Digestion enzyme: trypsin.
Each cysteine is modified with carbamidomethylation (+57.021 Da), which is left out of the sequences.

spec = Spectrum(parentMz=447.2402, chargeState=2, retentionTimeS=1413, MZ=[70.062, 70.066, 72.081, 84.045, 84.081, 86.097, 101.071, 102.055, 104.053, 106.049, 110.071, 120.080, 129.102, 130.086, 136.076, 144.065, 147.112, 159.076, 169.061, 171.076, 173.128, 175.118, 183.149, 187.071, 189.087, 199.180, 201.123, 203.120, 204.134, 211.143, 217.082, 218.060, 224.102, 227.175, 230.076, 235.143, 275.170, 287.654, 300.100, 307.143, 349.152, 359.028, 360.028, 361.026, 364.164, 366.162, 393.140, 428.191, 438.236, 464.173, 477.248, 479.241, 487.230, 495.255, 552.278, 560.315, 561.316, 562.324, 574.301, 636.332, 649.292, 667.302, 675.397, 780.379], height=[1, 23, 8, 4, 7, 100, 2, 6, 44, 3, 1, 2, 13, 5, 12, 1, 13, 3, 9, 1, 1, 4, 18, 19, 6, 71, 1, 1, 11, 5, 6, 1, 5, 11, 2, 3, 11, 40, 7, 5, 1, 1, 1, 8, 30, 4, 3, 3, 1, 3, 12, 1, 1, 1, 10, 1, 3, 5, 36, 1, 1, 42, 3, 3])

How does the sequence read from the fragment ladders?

Neutral mass 892.466 Da (precursor m/z 447.2402, 2+).

y series, read from the C-terminus, beginning at water plus a proton (19.018):
y1 147.112: +128.094 = K
y2 204.134: +57.022 = G
y3 275.170: +71.036 = A
y4 438.236: +163.066 = Y
y5 495.255: +57.019 = G
y6 552.278: +57.023 = G
y7 667.302: +115.024 = D
Step from the final y ion to the whole peptide (MH+): 226.17 = a gap consistent with L/I + L/I

These steps get as far as <gap 226.17>DGGYAGK, leaving the gaps open.

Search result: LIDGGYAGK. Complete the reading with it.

226.17 Da is LI, whose residues add up to 226.168.
The whole peptide comes to 892.465 Da, against 892.466 measured.

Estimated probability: 0.99
Fragment matches: y1 at 147.112, y2 at 204.134, y3 at 275.170, y4 at 438.236, y5 at 495.255, y6 at 552.278, y7 at 667.302, b2 at 227.175, y1-H2O at 129.102, y1-NH3 at 130.086, y7-H2O at 649.292, a2 at 199.180, int(DGG) at 230.076, int(GGYA) at 349.152, int(DGGY) at 393.140, imm K-NH3 at 84.081, imm L/I at 86.097, imm Y at 136.076